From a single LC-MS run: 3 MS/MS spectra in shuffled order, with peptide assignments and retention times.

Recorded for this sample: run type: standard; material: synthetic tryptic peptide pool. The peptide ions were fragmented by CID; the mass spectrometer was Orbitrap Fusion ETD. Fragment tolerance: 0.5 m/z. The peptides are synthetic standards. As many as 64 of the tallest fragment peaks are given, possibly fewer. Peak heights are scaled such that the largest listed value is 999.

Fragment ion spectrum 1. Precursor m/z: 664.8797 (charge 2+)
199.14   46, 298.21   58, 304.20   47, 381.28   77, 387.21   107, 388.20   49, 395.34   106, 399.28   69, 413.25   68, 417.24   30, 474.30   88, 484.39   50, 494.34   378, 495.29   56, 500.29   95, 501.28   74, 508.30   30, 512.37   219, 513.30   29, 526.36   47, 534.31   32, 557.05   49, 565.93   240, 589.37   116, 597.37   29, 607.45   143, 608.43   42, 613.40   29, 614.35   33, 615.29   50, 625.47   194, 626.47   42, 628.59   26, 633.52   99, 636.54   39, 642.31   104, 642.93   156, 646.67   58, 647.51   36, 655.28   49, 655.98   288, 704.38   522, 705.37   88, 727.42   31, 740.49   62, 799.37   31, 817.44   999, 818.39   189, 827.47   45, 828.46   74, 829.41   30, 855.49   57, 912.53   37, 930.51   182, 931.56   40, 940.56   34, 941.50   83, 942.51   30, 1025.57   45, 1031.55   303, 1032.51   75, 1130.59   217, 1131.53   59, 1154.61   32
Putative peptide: VVVTILDDGIER
Probability: 99%
Assignments:
199.14 → b2
298.21 → b3
304.20 → y2
381.28 → b4-18
417.24 → y3
474.30 → y4
484.39 → a5
494.34 → b5-18
495.29 → b5-18 isotope
512.37 → b5
513.30 → b5 isotope
565.93 → y10^2
589.37 → y5
607.45 → b6-18
608.43 → b6-18 isotope
625.47 → b6
626.47 → b6 isotope
655.98 → precursor-18^2
704.38 → y6
705.37 → y6 isotope
740.49 → b7
799.37 → y7-18
817.44 → y7
818.39 → y7 isotope
827.47 → a8
855.49 → b8
930.51 → y8
931.56 → y8 isotope
1025.57 → b10
1031.55 → y9
1032.51 → y9 isotope
1130.59 → y10
1131.53 → y10 isotope
1154.61 → b11
tR = 43.6 min

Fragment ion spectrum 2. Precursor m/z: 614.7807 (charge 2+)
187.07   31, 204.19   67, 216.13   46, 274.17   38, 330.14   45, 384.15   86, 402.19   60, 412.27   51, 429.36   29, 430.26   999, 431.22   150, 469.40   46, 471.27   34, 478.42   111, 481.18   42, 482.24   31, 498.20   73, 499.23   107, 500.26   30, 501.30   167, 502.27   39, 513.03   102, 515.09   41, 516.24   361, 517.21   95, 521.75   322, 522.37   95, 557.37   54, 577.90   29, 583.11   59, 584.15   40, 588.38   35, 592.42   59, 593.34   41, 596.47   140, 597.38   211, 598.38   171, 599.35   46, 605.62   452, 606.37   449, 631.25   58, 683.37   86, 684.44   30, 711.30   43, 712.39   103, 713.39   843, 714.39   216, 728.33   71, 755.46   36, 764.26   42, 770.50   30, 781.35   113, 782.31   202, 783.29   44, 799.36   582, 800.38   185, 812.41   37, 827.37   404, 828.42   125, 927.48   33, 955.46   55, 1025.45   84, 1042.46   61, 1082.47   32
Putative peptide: ADSQNPDAPEGK
Probability: 99%
Assignments:
187.07 → b2
204.19 → y2
274.17 → b3
384.15 → b4-18
402.19 → b4
412.27 → y4-18
430.26 → y4
431.22 → y4 isotope
478.42 → y9^2
498.20 → b5-18
499.23 → b5-17
500.26 → b5-17 isotope
501.30 → y5
502.27 → y5 isotope
516.24 → b5
517.21 → b5 isotope
521.75 → y10^2
605.62 → precursor-18^2
711.30 → b7-17
713.39 → y7
714.39 → y7 isotope
728.33 → b7
781.35 → b8-18
782.31 → b8-17
783.29 → b8-17 isotope
799.36 → b8
800.38 → b8 isotope
827.37 → y8
828.42 → y8 isotope
955.46 → y9
1025.45 → b10
1042.46 → y10
1082.47 → b11
tR = 12.1 min

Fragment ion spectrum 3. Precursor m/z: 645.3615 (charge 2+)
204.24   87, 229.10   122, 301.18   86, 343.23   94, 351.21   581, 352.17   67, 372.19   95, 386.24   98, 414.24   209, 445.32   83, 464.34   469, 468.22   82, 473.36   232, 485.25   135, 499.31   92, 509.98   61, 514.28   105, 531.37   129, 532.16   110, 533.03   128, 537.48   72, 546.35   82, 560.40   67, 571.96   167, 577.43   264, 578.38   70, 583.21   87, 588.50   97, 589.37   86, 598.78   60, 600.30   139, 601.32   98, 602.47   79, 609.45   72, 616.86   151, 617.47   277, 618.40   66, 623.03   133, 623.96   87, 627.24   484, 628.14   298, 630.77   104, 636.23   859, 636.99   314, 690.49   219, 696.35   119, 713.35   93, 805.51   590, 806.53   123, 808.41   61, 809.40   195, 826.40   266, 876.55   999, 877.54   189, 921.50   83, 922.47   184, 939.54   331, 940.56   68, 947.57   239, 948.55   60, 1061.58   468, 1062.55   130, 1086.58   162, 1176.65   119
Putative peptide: IDNAADLLIFGK
Probability: 99%
Assignments:
204.24 → y2
229.10 → b2
343.23 → b3
351.21 → y3
352.17 → y3 isotope
386.24 → a4
414.24 → b4
464.34 → y4
468.22 → b5-17
485.25 → b5
531.37 → y10^2
560.40 → y5-17
577.43 → y5
578.38 → y5 isotope
583.21 → b6-17
600.30 → b6
636.23 → precursor-18^2
690.49 → y6
696.35 → b7-17
713.35 → b7
805.51 → y7
806.53 → y7 isotope
808.41 → b8-18
809.40 → b8-17
826.40 → b8
876.55 → y8
877.54 → y8 isotope
921.50 → b9-18
922.47 → b9-17
939.54 → b9
940.56 → b9 isotope
947.57 → y9
948.55 → y9 isotope
1061.58 → y10
1062.55 → y10 isotope
1086.58 → b10
1176.65 → y11
tR = 51.4 min